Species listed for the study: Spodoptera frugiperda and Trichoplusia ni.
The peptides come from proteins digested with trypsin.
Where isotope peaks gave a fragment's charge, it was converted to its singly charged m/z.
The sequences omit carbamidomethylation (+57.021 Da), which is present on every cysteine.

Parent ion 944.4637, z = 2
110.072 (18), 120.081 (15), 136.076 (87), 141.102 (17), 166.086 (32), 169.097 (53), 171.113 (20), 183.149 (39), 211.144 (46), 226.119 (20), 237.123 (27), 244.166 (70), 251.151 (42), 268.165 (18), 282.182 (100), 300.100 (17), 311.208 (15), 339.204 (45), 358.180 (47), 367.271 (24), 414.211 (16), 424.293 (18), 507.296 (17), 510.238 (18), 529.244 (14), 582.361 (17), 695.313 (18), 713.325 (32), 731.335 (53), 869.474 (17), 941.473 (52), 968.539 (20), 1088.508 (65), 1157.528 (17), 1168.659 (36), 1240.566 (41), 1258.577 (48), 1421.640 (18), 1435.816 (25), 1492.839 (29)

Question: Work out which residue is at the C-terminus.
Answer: It is phenylalanine (F).

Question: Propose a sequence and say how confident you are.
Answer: IHYDTTPIM(ox)STYLVAF
How sure: 0.99

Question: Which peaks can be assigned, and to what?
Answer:
110.072 imm. H
120.081 imm. F
136.076 imm. Y
166.086 y(1)
171.113 internal VA
183.149 internal PI-CO
211.144 internal PI
237.123 y(2)
251.151 b(2)
358.180 internal PIM(ox)
414.211 b(3)
529.244 b(4)
713.325 b(6)-H2O
731.335 b(6)
941.473 b(8)
1088.508 b(9)
1157.528 b(10)-H2O
1258.577 b(11)-H2O
1421.640 b(12)-H2O

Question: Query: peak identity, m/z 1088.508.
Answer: That peak, m/z 1088.508, is b(9): the first 9 residues (IHYDTTPIM), charge 1+.

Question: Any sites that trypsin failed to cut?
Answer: Zero missed sites.

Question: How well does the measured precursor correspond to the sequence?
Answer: theoretical_mz=944.4635; error=+0.2 ppm.